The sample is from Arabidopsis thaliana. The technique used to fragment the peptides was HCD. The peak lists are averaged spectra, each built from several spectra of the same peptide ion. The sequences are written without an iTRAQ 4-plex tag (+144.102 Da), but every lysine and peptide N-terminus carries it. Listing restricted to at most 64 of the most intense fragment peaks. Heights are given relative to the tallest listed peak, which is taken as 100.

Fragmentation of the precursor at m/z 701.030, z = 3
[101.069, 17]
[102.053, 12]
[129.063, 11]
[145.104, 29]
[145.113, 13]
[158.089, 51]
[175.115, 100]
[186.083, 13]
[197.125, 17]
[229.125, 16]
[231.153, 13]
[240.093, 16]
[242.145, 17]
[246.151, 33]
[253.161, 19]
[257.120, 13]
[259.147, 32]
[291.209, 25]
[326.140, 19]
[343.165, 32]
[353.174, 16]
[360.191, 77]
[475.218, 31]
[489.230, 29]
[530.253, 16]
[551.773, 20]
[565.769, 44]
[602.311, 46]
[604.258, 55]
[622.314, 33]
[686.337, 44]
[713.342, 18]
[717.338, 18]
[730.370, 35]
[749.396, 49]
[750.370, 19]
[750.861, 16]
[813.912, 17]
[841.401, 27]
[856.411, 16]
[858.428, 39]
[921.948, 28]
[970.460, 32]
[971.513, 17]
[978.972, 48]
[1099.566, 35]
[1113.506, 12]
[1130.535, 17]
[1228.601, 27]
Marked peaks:
175.115 → y1
246.151 → y2
360.191 → y3
489.230 → y4
602.311 → y5
730.370 → y6
858.428 → y7
971.513 → y8
1099.566 → y10
1228.601 → y11
749.396 → y13^2
813.912 → y14^2
921.948 → y16^2
259.147 → b1
475.218 → b3
604.258 → b4
717.338 → b5
530.253 → b8^2
1130.535 → b9
565.769 → b9^2
622.314 → b10^2
686.337 → b11^2
750.370 → b12^2
158.089 → y1-NH3
229.125 → y2-NH3
343.165 → y3-NH3
713.342 → y6-NH3
841.401 → y7-NH3
856.411 → b6-NH3
1113.506 → b9-NH3
231.153 → a1
129.063 → internal-GA
186.083 → internal-NA
242.145 → internal-IQ
257.120 → internal-QQ
101.069 → imm Q
102.053 → imm E
145.104 → intact tag
750.861 → b12^2 13C
Rank 1: NSEELREGAIQQLENAR (confidence 0.99)
Modifications: only the fixed ones
Formula: C83[13C]3H145N28[15N]O32
Calculated mass: 2100.0681 Da
Explained intensity: 84%
Organism: Arabidopsis thaliana
Residues the ladder does not order: S2-E3